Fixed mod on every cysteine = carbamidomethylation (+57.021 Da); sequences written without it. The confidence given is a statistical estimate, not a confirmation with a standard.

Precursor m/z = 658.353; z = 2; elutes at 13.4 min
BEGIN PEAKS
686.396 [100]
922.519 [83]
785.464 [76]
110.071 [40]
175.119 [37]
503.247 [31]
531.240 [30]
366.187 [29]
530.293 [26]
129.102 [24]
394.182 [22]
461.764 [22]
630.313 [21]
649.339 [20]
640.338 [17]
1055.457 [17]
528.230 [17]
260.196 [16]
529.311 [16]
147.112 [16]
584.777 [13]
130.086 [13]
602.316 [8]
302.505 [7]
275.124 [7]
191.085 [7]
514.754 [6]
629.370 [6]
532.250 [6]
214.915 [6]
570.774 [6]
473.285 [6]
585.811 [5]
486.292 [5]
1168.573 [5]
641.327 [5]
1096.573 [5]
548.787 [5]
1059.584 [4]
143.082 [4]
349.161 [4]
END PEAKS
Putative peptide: AGQHHVGGVNAIR
Est. probability: 99%
Formula: C55H90N22O16; Theoretical neutral mass: 1314.6905 Da; Explained intensity: 73%; Neutral mass: 1314.691 Da
Matched peaks:
BEGIN PEAKS
686.396 [100] y7
922.519 [83] y9
785.464 [76] y8
110.071 [40] immonium H
175.119 [37] y1
503.247 [31] a5
531.240 [30] b5
366.187 [29] a4
530.293 [26] y10(2+)
129.102 [24] ?
394.182 [22] b4
461.764 [22] y9(2+)
630.313 [21] b6
649.339 [20] precursor-18(2+)
640.338 [17] ?
1055.457 [17] ?
528.230 [17] ?
260.196 [16] ?
529.311 [16] ?
147.112 [16] ?
584.777 [13] ?
130.086 [13] ?
602.316 [8] a6
302.505 [7] ?
275.124 [7] int(HH)
191.085 [7] ?
514.754 [6] b11(2+)
629.370 [6] y6
532.250 [6] ?
214.915 [6] ?
570.774 [6] ?
473.285 [6] y4
585.811 [5] y11-17(2+)
486.292 [5] ?
1168.573 [5] ?
641.327 [5] ?
1096.573 [5] ?
548.787 [5] ?
1059.584 [4] y10
143.082 [4] ?
349.161 [4] ?
END PEAKS

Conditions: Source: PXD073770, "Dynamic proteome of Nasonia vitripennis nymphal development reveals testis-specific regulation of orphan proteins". In terms of species, the sample is from Nasonia vitripennis. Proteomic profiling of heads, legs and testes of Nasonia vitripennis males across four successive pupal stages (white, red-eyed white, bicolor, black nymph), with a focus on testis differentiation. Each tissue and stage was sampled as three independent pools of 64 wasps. Proteins were digested with trypsin. For these measurements the instrument was Q Exactive HF.